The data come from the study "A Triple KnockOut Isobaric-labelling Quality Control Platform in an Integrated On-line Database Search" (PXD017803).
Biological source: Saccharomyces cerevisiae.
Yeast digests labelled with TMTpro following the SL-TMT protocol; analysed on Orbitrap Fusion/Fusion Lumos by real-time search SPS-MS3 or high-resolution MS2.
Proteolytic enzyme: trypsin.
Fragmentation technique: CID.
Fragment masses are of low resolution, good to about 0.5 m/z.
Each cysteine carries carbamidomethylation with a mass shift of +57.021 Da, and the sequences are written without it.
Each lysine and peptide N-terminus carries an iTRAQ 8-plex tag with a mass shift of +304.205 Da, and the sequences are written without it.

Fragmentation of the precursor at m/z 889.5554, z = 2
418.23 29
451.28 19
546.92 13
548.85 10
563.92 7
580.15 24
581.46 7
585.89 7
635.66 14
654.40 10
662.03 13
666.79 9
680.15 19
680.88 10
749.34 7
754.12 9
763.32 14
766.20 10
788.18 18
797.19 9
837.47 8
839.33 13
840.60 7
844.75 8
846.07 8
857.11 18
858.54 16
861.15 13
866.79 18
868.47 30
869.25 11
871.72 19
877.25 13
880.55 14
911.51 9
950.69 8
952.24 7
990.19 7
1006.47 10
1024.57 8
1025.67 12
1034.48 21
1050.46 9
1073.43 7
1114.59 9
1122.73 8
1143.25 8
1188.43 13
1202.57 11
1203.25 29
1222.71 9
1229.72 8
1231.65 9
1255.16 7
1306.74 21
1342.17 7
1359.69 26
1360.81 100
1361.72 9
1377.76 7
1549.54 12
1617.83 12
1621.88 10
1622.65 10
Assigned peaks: [(418.23, "b1"), (451.28, "y1"), (635.66, "y3"), (680.88, "y11++"), (749.34, "y4"), (880.55, "prec-H2O++"), (1006.47, "y7"), (1360.81, "y11"), (1361.72, "y11 13C")]
Top candidate: IPGSIGSINALK
Estimated confidence: 98%
Mods: only the fixed ones
Precursor error: +2.2 ppm
Share of listed intensity explained: 24%
Cleavages seen: 5 of 11
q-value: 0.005
Protein match: GTPase-activating protein BEM2/IPL2 (BEM2, P39960)
Protein's organism: Saccharomyces cerevisiae
Residues whose order the peaks leave open: P2-I5, G6-I8, A10-L11